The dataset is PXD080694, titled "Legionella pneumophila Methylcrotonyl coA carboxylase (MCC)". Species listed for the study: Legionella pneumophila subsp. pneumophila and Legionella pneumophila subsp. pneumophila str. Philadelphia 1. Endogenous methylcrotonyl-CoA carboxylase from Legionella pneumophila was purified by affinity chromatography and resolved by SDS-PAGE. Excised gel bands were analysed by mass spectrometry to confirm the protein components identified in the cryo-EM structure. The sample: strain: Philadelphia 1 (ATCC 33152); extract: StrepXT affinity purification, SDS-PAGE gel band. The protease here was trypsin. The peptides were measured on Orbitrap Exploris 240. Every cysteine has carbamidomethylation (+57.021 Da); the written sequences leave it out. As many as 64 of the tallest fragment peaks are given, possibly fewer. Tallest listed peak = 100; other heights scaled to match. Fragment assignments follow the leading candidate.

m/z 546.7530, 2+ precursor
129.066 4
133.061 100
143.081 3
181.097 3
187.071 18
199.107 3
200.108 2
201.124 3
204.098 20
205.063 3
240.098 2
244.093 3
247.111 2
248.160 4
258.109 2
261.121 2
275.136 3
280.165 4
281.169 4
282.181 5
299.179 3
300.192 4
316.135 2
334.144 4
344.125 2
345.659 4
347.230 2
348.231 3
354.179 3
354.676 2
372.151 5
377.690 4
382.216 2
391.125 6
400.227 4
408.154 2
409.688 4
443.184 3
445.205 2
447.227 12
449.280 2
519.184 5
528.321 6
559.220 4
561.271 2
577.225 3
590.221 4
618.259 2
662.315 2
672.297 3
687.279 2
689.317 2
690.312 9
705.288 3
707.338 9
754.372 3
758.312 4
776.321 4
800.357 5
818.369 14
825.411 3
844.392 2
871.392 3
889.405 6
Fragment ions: y1 (133.061), y2 (204.098), y3 (275.136), b2 (201.124), b3 (300.192), b4 (447.227), b6 (561.271), b7 (690.312), b8 (818.369), b9 (889.405), y2-NH3 (187.071), y3-NH3 (258.109), b3-H2O (282.181), b7-H2O (672.297), b8-CH4SO (754.372), b8-H2O (800.357), b9-CH4SO (825.411), b9-H2O (871.392), a7 (662.315), internal AA (143.081), internal M[+15.9949]G (205.063), internal GGE (244.093), internal VM[+15.9949] (247.111), internal SVM[+15.9949]-H2O (316.135), internal SVM[+15.9949] (334.144), internal GGEQ (372.151), internal M[+15.9949]GGE (391.125)
Candidate: ISVM[+15.9949]GGEQAAN, 99%
Calculated mass: 1091.4917 Da | Explained intensity: 67% | Bond coverage: 8 of 10 | Neutral mass: 1091.491 Da | Order not fixed by the main ion series: I1-S2